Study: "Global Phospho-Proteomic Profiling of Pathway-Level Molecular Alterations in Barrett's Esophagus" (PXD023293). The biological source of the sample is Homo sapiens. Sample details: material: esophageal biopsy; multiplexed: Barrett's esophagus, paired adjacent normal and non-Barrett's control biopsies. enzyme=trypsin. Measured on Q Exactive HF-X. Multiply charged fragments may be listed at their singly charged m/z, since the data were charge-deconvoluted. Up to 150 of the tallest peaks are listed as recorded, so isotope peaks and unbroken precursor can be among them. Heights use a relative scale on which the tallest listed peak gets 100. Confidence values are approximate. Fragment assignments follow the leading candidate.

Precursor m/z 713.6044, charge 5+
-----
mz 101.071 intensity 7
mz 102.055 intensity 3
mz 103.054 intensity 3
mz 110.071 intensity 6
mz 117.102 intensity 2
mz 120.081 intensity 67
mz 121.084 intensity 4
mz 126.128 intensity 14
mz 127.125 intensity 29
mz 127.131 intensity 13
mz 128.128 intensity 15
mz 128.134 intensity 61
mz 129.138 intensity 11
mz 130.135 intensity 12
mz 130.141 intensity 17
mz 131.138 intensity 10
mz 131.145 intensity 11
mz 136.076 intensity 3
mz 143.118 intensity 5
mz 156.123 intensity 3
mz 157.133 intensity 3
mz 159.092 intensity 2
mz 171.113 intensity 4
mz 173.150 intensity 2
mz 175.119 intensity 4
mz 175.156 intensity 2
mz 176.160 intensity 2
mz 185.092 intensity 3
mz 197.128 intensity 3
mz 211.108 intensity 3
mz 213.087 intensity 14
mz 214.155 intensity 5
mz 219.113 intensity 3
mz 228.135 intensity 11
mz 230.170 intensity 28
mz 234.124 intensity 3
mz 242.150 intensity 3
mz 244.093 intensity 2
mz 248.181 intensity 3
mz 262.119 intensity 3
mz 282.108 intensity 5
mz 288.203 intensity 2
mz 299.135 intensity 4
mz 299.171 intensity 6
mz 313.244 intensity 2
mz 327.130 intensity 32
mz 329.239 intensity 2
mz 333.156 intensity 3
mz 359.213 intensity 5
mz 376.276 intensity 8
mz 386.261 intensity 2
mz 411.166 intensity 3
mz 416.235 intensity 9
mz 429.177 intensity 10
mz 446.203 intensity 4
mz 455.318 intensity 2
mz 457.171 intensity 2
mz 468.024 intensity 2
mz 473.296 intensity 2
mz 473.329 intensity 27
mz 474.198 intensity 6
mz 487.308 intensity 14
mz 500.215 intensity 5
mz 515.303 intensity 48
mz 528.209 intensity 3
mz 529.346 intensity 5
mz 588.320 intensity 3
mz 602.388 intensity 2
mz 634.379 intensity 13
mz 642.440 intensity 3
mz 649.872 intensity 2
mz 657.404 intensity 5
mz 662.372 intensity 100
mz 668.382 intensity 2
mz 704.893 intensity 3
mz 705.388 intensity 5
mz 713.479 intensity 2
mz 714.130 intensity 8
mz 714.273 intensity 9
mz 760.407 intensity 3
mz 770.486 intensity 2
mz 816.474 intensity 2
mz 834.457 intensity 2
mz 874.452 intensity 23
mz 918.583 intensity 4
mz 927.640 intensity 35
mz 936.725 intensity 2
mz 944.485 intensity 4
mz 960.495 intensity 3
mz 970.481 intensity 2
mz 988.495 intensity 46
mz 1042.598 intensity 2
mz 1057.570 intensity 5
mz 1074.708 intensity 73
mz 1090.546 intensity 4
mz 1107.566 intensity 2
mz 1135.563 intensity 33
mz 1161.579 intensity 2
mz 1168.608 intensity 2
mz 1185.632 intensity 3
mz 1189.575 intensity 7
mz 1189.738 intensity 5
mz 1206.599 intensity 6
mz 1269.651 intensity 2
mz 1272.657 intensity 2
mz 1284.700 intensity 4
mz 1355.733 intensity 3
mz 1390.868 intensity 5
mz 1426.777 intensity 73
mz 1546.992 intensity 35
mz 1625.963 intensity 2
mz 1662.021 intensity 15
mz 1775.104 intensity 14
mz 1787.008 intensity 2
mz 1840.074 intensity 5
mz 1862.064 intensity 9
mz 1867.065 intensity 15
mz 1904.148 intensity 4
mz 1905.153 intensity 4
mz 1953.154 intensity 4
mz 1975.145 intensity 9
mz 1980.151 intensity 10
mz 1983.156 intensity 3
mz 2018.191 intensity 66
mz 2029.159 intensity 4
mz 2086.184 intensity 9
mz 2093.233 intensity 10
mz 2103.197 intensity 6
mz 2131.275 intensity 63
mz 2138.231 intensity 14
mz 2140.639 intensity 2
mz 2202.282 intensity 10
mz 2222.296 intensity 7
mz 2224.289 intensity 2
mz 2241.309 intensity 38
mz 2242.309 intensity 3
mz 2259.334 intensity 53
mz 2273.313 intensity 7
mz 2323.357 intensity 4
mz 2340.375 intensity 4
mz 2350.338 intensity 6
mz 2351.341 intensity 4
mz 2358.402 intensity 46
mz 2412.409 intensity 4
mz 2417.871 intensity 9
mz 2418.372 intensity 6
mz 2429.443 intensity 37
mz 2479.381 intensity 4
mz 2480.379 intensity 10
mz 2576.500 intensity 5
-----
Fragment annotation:
101.071: immonium Q
102.055: immonium E
120.081: immonium F
121.084: immonium F M+1
126.128: reporter ion
127.125: reporter ion
127.131: reporter ion
128.128: reporter ion
128.134: reporter ion
129.138: reporter ion
130.135: reporter ion
130.141: reporter ion
131.138: reporter ion
131.145: reporter ion
143.118: internal AV-CO
171.113: internal AV
185.092: internal PD-CO
213.087: internal PD
214.155: internal QI-CO
219.113: internal FA
228.135: internal VQ
230.170: whole tag
234.124: internal NF-CO
242.150: internal QI
244.093: internal NE
262.119: internal NF
299.171: internal AVQ
327.130: internal PDN
333.156: internal NFA
359.213: b1
376.276: y1
416.235: b2
455.318: y2-H2O
473.296: internal DK[TMT6plex]
473.329: y2
474.198: internal FPDN
487.308: a3
515.303: b3
529.346: y5-NH3 2+
588.320: internal DK[TMT6plex]D
602.388: internal FPK[TMT6plex]
634.379: a4
662.372: b4
874.452: b6
927.640: y4
960.495: a7
970.481: b7-H2O
988.495: b7
1074.708: y5
1107.566: a8
1135.563: b8
1189.575: b9-NH3
1189.738: y6
1206.599: b9
1546.992: y7
1662.021: y8
1775.104: y9
1904.148: y10
1905.153: y10 M+1
2018.191: y11
2131.275: y12
2241.309: y13-H2O
2242.309: y13-H2O M+1
2259.334: y13
2340.375: y14-H2O
2358.402: y14
2412.409: y15-NH3
2429.443: y15
2576.500: y16
Leading candidate: [TMT6plex]-EGVFPDNFAVQINELDK[TMT6plex]DFPK[TMT6plex]PK[TMT6plex] (99%)
Mods: a TMT 6/10/11-plex tag on the N-terminus, a TMT 6/10/11-plex tag on K17, a TMT 6/10/11-plex tag on K21 and a TMT 6/10/11-plex tag on K23
Chemical formula: C154[13C]16H263N33[15N]4O45
Monoisotopic mass: 3562.9847 Da
Matched intensity: 75%
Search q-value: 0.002
Source protein: CD2-associated protein (CD2AP, Q9Y5K6)
Protein's organism: Homo sapiens
Precursor neutral mass: 3562.986 Da